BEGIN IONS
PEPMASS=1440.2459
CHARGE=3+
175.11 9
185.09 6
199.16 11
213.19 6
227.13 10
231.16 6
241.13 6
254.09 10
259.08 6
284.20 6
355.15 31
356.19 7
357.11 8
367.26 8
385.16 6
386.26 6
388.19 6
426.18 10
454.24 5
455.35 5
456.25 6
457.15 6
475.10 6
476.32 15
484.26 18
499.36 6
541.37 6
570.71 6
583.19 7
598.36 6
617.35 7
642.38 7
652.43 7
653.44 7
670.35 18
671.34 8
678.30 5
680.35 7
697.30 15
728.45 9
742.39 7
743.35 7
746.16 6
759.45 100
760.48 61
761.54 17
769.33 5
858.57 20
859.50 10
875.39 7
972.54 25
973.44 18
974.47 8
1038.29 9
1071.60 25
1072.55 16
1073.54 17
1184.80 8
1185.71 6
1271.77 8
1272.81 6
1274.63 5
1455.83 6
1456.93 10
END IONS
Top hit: no confident match
Observed mass: 4317.716 Da

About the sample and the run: Sample organism: Mus musculus. Instrument: Orbitrap Fusion Lumos. The fragment scans are low resolution (about ±0.5 m/z).